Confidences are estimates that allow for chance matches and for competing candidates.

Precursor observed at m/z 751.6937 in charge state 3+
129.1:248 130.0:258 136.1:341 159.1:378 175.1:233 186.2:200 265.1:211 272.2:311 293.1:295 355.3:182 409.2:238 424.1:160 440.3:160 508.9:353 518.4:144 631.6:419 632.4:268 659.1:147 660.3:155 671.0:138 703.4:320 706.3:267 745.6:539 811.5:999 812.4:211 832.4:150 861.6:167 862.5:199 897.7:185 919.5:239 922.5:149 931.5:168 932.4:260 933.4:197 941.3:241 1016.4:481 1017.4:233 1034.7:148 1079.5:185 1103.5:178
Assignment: MPKPPIEEVESPSEADDNLR
Posterior probability: 0.90
Chemical formula: C95H153N25O36S | Calculated monoisotopic mass: 2252.0631 Da | Error: -1.7 ppm | Intensity explained: 41% | Cleavages seen: 8 of 19 | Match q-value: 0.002 | Organism: Xenopus laevis | Observed mass: 2252.059 Da | Residues the ladder does not order: M1-E8, V9-E10, D16-L19
Annotation:
y1: 175.1
y5: 632.4
y6: 703.4
y7: 832.4
y8: 919.5
y9: 1016.4
y9^2: 508.9
y10: 1103.5
b8: 922.5
b15^2: 811.5
b12-H2O^2: 659.1
parent-H2O^3: 745.6
y9+i: 1017.4

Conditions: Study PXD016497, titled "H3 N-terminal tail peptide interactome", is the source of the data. Organism: Xenopus laevis. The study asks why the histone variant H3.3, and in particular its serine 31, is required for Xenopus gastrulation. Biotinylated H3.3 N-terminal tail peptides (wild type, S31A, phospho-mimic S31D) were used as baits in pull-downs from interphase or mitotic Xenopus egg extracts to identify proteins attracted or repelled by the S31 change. The sample: material: egg extract; extract: biotinylated H3.3 N-terminal tail peptide pull-down, streptavidin beads. Protease for the digest: trypsin. Data were collected with HCD fragmentation on Orbitrap Fusion. Expect fragment mass errors of up to 0.5 m/z.